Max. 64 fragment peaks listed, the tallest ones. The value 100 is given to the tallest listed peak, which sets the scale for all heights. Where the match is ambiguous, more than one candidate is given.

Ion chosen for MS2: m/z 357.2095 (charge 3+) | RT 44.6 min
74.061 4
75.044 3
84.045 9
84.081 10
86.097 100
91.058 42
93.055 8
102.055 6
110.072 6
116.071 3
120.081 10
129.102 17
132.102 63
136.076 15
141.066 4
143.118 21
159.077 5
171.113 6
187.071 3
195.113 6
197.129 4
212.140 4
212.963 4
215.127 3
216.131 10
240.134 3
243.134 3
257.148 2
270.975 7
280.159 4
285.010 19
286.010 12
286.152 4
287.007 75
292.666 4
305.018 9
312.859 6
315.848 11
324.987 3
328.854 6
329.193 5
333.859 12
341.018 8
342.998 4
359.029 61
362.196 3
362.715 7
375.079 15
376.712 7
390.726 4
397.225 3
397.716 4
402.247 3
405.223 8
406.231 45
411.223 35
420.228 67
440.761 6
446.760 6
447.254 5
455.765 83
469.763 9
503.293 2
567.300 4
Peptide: REARAPASVL
Probability correct: 0.99
PTMs: none; Chemical formula: C45H80N16O14; Theoretical neutral mass: 1068.6040 Da; Intensity explained: 34%; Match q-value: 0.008; Organism: Homo sapiens; Measured neutral mass: 1068.607 Da
Peak labels: immonium E-H2O (84.045); immonium L/I (86.097); immonium E (102.055); y1+ (132.102); int. APA (240.134); b4++ (257.148); b2+ (286.152); b5++ (292.666); a3+ (329.193); b7++ (376.712); b8-H2O++ (411.223); b8++ (420.228); b9++ (469.763); b5-NH3+ (567.300)

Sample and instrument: The specimen is from Homo sapiens. Digestion: none; peptides measured without protease treatment. Acquisition details: instrument Q Exactive HF, fragmentation HCD.